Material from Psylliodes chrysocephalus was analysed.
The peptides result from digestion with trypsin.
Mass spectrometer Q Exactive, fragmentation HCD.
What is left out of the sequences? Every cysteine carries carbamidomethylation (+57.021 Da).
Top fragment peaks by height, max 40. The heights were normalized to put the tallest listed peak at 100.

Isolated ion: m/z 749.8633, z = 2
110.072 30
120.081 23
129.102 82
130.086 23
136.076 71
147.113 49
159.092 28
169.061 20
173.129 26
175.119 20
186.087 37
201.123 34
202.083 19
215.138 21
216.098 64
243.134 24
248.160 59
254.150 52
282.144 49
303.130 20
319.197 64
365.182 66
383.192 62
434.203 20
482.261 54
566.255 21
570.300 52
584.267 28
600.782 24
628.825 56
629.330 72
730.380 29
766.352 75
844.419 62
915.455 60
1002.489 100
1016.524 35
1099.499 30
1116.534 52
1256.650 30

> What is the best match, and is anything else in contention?
[Gln->pyro-Glu]-QAVTNSANTFYATK
Certainty: confident, 99%

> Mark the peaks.
  147.113 y1
  248.160 y2
  319.197 y3
  482.261 y4
  629.330 y5
  730.380 y6
  844.419 y7
  915.455 y8
  1002.489 y9
  1116.534 y10
  282.144 b3
  383.192 b4
  584.267 b6
  129.102 y1-H2O
  130.086 y1-NH3
  1099.499 y10-NH3
  600.782 y11-NH3^2+
  365.182 b4-H2O
  566.255 b6-H2O
  254.150 a3
  173.129 int VT-CO
  186.087 int AN
  201.123 int VT
  202.083 int NS
  216.098 int TN
  303.130 int TNS
  434.203 int ANTF
  120.081 immonium F
  136.076 immonium Y

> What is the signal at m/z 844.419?
m/z 844.419 represents y7, namely the last 7 residues (NTFYATK), charge 1+.

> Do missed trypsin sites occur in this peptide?
No missed cleavages.